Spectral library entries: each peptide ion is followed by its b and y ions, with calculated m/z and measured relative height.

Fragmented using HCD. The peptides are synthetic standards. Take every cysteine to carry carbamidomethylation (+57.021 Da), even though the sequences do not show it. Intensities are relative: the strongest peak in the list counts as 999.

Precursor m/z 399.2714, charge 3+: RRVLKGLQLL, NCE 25
132.102/233 (y(1))
157.108/4 (b(2)^2)
245.186/149 (y(2))
263.185/5 (b(4)^2)
327.232/8 (b(5)^2)
355.743/23 (b(6)^2)
412.285/72 (b(7)^2)
476.314/999 (b(8)^2)
525.362/12 (b(4))
532.856/771 (b(9)^2)

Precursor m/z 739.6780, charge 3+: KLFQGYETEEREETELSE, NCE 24
148.060/488 (y(1))
235.092/739 (y(2))
348.177/74 (y(3))
691.341/79 (b(11)^2)
820.384/137 (b(13)^2)
870.907/116 (b(14)^2)
935.429/919 (b(15)^2)
991.971/999 (b(16)^2)
992.453/846 (y(8))
1035.487/414 (b(17)^2)

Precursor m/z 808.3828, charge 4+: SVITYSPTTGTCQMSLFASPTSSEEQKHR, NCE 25
175.119/21 (y(1))
187.108/57 (b(2))
300.192/33 (b(3))
312.178/14 (y(2))
401.239/24 (b(4))
599.794/36 (y(10)^2)
643.310/55 (y(11)^2)
651.335/28 (b(6))
678.829/69 (y(12)^2)
752.363/101 (y(13)^2)
808.905/999 (y(14)^2)
852.421/89 (y(15)^2)
860.732/35 (y(23)^3)
889.743/19 (y(24)^3)
913.449/44 (y(7))
917.941/24 (y(16)^2)
1285.613/16 (y(11))

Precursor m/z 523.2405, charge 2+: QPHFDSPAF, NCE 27
166.086/999 (y(1))
334.176/117 (y(3))
363.178/39 (b(3))
405.182/120 (b(7)^2)
712.305/204 (b(6))
880.395/299 (b(8))

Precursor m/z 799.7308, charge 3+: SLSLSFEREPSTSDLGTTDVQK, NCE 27
147.113/169 (y(1))
201.123/736 (b(2))
275.171/68 (y(2))
288.155/416 (b(3))
374.240/120 (y(3))
401.239/61 (b(4))
488.271/240 (b(5))
489.267/112 (y(4))
590.314/141 (y(5))
691.362/185 (y(6))
748.384/891 (y(7))
768.862/175 (b(14)^2)
817.405/155 (y(15)^2)
861.468/273 (y(8))
881.926/210 (y(16)^2)
955.461/337 (y(17)^2)
976.495/197 (y(9))
998.977/999 (y(18)^2)
1049.526/195 (b(9))
1055.519/272 (y(19)^2)
1099.035/819 (y(20)^2)

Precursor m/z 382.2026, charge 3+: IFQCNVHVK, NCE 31
147.113/495 (y(1))
241.658/14 (y(4)^2)
246.181/437 (y(2))
261.160/117 (b(2))
298.679/13 (y(5)^2)
378.695/122 (y(6)^2)
383.240/687 (y(3))
389.218/40 (b(3))
442.724/110 (y(7)^2)
482.309/206 (y(4))
499.747/11 (b(8)^2)
516.258/97 (y(8)^2)
596.352/328 (y(5))
756.382/999 (y(6))
884.441/93 (y(7))

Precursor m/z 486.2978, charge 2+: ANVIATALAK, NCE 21
147.113/16 (y(1))
186.087/763 (b(2))
218.150/32 (y(2))
285.156/603 (b(3))
331.234/18 (y(3))
344.224/13 (y(7)^2)
393.758/95 (y(8)^2)
398.240/124 (b(4))
402.271/32 (y(4))
450.779/37 (y(9)^2)
469.277/50 (b(5))
503.319/137 (y(5))
570.325/8 (b(6))
574.356/915 (y(6))
641.362/5 (b(7))
687.440/999 (y(7))
754.446/6 (b(8))
786.508/389 (y(8))
825.483/6 (b(9))
900.551/9 (y(9))

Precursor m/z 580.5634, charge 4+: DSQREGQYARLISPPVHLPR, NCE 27
175.119/161 (y(1))
203.066/36 (b(2))
261.661/639 (y(4)^2)
272.172/249 (y(2))
359.722/46 (y(6)^2)
385.256/379 (y(3))
408.248/247 (y(7)^2)
451.764/30 (y(8)^2)
473.244/31 (b(12)^3)
502.255/134 (b(13)^3)
508.306/27 (y(9)^2)
522.315/762 (y(4))
534.606/55 (b(14)^3)
621.383/164 (y(5))
645.666/278 (b(17)^3)
652.821/54 (b(11)^2)
706.396/94 (y(18)^3)
709.363/100 (b(12)^2)
718.436/171 (y(6))
752.879/999 (b(13)^2)
899.466/507 (b(16)^2)

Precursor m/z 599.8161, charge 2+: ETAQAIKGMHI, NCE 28
132.102/272 (y(1))
231.098/187 (b(2))
269.161/394 (y(2))
430.193/125 (b(4))
449.252/110 (y(8)^2)
457.223/279 (y(4))
484.771/572 (y(9)^2)
501.230/192 (b(5))
534.269/999 (b(10)^2)
535.295/373 (y(10)^2)
585.318/491 (y(5))
698.402/432 (y(6))
769.439/677 (y(7))
897.497/168 (y(8))
930.471/274 (b(9))
968.535/376 (y(9))